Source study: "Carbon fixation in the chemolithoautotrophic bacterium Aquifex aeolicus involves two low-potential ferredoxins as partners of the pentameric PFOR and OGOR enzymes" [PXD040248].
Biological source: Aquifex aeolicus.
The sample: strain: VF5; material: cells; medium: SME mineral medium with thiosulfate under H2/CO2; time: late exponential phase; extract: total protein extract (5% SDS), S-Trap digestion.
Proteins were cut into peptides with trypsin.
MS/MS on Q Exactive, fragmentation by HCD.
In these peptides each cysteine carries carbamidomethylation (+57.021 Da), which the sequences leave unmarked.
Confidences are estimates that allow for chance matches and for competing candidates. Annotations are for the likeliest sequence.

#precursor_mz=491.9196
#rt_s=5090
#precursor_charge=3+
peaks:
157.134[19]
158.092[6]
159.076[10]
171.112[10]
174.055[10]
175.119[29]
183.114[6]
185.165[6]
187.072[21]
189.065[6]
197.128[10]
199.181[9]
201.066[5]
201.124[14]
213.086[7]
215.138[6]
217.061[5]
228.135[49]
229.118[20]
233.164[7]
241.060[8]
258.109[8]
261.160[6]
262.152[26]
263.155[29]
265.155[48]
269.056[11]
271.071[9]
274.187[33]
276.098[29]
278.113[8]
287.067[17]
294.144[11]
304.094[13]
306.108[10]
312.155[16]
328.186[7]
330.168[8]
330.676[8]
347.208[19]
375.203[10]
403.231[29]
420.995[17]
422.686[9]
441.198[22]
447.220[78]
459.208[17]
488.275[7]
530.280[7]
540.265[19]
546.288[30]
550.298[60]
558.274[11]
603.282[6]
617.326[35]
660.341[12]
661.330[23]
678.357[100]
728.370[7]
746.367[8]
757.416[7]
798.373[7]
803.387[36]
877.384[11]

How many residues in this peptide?
It has 14 residues.

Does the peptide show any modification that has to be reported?
No.

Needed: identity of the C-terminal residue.
Lysine, K.

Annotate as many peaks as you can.
447.220 y4
228.135 int(AVG)
803.387 y8
617.326 y6
546.288 y5
441.198 b4-H2O
540.265 b5-H2O
459.208 b4
312.155 b3-H2O
558.274 b5
330.168 b3
258.109 int(GEA)
746.367 y7
530.280 a5
213.086 b2-H2O
328.186 int(VEV)

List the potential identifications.
ETVEVIGEAVGQDK
Confidence: firm